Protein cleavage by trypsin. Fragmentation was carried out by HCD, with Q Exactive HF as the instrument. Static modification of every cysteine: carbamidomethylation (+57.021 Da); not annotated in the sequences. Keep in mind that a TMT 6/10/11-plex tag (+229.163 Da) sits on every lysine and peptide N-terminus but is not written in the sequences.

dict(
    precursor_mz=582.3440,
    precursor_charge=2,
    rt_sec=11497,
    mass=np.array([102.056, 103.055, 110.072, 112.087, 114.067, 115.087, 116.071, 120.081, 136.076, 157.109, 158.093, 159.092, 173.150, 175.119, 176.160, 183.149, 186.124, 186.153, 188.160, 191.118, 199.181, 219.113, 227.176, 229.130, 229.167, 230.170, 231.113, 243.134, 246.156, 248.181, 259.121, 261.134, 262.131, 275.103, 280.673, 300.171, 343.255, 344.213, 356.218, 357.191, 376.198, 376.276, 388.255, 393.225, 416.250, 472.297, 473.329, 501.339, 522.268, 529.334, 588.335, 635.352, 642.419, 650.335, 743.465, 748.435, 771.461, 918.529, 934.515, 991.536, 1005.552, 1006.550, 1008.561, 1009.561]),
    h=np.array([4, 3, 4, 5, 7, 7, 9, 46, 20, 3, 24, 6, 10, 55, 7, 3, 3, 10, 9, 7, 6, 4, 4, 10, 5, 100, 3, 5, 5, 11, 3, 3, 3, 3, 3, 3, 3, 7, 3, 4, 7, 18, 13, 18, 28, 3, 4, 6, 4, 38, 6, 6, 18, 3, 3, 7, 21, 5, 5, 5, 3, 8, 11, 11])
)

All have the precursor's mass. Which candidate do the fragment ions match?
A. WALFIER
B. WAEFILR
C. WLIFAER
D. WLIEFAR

Choice D (WLIEFAR).

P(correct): 99%
Ions assigned: 102.056 -> imm(E), 112.087 -> imm(R-NH3), 120.081 -> imm(F), 157.109 -> y1-H2O, 158.093 -> y1-NH3, 159.092 -> imm(W), 175.119 -> y1, 191.118 -> int(FA-CO), 199.181 -> int(LI-CO), 219.113 -> int(FA), 227.176 -> int(LI), 229.130 -> y2-NH3, 230.170 -> intact tag, 243.134 -> int(IE), 246.156 -> y2, 356.218 -> int(LIE), 376.198 -> y3-NH3, 388.255 -> a1, 393.225 -> y3, 416.250 -> b1, 501.339 -> a2, 522.268 -> y4, 529.334 -> b2, 635.352 -> y5, 642.419 -> b3, 743.465 -> a4, 748.435 -> y6, 771.461 -> b4, 918.529 -> b5